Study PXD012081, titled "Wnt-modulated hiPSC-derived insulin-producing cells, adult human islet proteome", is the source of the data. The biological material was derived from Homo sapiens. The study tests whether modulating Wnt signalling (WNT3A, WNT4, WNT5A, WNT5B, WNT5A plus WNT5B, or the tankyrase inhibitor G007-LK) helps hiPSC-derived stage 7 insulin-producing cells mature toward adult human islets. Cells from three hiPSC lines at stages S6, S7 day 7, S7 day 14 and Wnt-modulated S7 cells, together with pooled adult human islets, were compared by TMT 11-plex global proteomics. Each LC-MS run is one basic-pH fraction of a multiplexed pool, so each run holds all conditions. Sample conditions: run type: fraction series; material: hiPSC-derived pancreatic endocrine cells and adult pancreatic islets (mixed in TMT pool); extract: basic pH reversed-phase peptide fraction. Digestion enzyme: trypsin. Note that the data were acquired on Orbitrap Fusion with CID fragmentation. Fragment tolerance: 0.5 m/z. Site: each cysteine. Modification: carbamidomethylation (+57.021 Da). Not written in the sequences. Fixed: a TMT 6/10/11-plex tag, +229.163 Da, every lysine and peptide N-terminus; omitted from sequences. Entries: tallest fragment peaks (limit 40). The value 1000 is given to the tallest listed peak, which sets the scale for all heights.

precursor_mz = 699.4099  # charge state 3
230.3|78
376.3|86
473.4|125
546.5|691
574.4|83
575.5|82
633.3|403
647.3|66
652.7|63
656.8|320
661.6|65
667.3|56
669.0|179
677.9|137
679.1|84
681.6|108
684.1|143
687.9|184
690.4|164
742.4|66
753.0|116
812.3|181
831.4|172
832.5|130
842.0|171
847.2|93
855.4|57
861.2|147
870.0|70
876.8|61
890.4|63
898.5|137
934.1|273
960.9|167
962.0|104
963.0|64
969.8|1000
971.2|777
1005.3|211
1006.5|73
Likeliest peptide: AINQYADMLNKK
Assignment confidence: 99%
Could also be: none
Modified residues: only the fixed ones
Chemical formula: C85[13C]12H161N20[15N]3O25S
Matched intensity: 22%
Bonds covered: 6 of 11
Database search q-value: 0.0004
Precursor neutral mass: 2095.208 Da
Marked peaks: 376.3: y1; 960.9: y4; 546.5: y5^2+; 842.0: y10^2+; 898.5: y11^2+; 890.4: b6; 861.2: b11^2+; 962.0: y4 13C